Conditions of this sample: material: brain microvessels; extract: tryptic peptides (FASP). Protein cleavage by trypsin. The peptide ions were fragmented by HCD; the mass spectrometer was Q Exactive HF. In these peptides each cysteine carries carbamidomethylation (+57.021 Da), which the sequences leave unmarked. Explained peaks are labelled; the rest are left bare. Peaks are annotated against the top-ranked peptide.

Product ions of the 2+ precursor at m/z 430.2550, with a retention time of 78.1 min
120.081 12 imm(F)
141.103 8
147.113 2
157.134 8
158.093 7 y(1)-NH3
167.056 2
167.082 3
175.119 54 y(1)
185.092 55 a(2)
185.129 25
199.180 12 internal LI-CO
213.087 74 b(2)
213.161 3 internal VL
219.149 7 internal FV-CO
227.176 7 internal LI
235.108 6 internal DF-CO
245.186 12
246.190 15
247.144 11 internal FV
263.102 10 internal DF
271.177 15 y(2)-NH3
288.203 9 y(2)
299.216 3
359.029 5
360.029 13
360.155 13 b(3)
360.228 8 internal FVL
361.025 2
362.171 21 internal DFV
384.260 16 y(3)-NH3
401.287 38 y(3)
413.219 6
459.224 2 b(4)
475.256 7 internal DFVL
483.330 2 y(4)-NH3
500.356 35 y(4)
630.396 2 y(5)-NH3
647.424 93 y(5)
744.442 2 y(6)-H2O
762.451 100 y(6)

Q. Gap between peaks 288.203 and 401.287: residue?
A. The peaks are 113.084 apart, matching leucine or isoleucine (L/I) with residue mass 113.084.

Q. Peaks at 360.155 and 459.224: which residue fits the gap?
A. Measured gap 99.069 versus residue mass 99.068: a match to valine (V).

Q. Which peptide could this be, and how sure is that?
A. PDFVLIR
Certainty: 99%

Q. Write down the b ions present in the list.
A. b2, b3 and b4.

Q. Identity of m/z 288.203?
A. At m/z 288.203: y(2), corresponding to the last 2 residues (IR), charge 1+.

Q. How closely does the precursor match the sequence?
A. The calculated m/z equals 430.2554; accordingly, the error equals -1.0 ppm.

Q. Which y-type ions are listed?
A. y1, y2, y3, y4, y5 and y6.